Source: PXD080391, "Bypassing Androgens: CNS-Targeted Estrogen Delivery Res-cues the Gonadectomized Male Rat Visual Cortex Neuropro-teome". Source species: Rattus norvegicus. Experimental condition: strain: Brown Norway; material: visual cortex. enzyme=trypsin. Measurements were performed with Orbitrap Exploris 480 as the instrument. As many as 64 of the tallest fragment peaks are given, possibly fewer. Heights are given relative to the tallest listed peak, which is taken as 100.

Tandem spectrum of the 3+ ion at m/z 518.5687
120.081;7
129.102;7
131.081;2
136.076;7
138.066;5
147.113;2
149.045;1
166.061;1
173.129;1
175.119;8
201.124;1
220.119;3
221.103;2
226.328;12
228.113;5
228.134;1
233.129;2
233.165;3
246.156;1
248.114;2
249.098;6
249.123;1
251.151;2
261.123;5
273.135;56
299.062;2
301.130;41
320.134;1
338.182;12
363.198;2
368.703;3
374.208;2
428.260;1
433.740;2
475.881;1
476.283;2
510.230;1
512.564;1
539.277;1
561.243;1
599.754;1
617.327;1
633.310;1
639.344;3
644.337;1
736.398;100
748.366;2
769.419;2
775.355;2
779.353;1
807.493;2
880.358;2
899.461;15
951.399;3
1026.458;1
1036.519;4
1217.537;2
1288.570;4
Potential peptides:
- QHAFSMARN(deam)GDYR (0.40)
Neutral mass: 1552.684 Da
Ions assigned:
120.081;7 (imm. F)
129.102;7 (?)
131.081;2 (?)
136.076;7 (imm. Y)
138.066;5 (?)
147.113;2 (?)
149.045;1 (?)
166.061;1 (?)
173.129;1 (?)
175.119;8 (y1)
201.124;1 (?)
220.119;3 (?)
221.103;2 (?)
226.328;12 (?)
228.113;5 (?)
228.134;1 (?)
233.129;2 (?)
233.165;3 (?)
246.156;1 (?)
248.114;2 (b2-18)
249.098;6 (b2-17)
249.123;1 (?)
251.151;2 (?)
261.123;5 (?)
273.135;56 (?)
299.062;2 (?)
301.130;41 (?)
320.134;1 (b3-17)
338.182;12 (y2)
363.198;2 (?)
368.703;3 (?)
374.208;2 (?)
428.260;1 (?)
433.740;2 (?)
475.881;1 (y12^3+)
476.283;2 (?)
510.230;1 (y4)
512.564;1 (prec-18^3+)
539.277;1 (?)
561.243;1 (?)
599.754;1 (b11-18^2+)
617.327;1 (?)
633.310;1 (?)
639.344;3 (?)
644.337;1 (?)
736.398;100 (?)
748.366;2 (?)
769.419;2 (?)
775.355;2 (?)
779.353;1 (?)
807.493;2 (?)
880.358;2 (?)
899.461;15 (?)
951.399;3 (?)
1026.458;1 (b9-18)
1036.519;4 (?)
1217.537;2 (y10)
1288.570;4 (y11)